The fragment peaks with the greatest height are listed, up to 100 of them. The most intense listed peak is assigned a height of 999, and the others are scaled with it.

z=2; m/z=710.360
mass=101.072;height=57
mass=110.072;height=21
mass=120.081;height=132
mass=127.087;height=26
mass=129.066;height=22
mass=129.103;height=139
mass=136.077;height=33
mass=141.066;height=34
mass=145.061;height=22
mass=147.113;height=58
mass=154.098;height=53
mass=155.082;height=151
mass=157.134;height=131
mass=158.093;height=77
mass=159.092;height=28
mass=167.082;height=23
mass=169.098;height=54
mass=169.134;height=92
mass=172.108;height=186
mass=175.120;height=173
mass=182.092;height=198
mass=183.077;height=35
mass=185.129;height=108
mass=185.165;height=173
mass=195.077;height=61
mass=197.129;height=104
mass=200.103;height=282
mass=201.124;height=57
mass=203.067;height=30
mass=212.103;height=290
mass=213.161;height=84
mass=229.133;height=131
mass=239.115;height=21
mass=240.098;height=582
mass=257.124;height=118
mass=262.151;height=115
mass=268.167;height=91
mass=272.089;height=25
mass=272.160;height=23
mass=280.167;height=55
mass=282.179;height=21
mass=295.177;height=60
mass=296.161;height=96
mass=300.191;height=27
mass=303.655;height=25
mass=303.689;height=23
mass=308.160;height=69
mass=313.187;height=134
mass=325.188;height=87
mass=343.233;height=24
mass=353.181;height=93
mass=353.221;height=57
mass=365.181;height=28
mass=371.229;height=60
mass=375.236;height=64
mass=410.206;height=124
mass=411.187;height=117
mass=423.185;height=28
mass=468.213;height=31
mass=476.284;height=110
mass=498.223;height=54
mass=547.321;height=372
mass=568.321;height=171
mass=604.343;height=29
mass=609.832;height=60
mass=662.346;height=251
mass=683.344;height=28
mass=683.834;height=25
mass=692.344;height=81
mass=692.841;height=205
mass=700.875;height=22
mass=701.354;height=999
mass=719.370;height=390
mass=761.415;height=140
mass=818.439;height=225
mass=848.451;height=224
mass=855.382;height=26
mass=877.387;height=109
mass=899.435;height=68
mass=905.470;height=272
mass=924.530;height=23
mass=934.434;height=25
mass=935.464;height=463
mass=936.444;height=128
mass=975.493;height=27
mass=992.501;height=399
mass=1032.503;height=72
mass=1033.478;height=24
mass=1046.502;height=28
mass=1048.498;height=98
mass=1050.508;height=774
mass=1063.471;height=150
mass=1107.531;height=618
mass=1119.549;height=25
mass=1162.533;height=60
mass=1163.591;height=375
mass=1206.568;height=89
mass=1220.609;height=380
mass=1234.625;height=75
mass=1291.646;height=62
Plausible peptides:
#1 QAIDSSVD[+57.0215]ATLSR - leaning, 75%
Fragment ions: y1 175.120, y2 262.151, y3 375.236, y4 476.284, y5 547.321, y6 719.370, y7 818.439, y8 905.470, y9 992.501, y10 1107.531, y11 1220.609, y12 1291.646, b2 200.103, b3 313.187, b7 701.354, y1-NH3 158.093, b2-H2O 182.092, b2-NH3 183.077, b3-H2O 295.177, b3-NH3 296.161, b4-H2O 410.206, b4-NH3 411.187, b5-NH3 498.223, b7-H2O 683.344, b8-H2O 855.382, a1 101.072, a2 172.108, int. AI-CO 157.134, int. AI 185.129, int. LS 201.124, int. DS 203.067

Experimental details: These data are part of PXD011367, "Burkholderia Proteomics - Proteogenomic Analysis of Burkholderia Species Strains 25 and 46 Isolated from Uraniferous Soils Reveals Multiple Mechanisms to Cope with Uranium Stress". The biological source of the sample is Burkholderia sp. H5.7(2011). Sample conditions: strain: SRS-46; genome: SAMN08567954; material: cells; treatment: untreated (no uranium); dose: 0 µM uranium; time: 1 day; medium: 4 M medium with 0.04% yeast extract. The protein sample was treated with trypsin for digestion. Instrument = Q Exactive.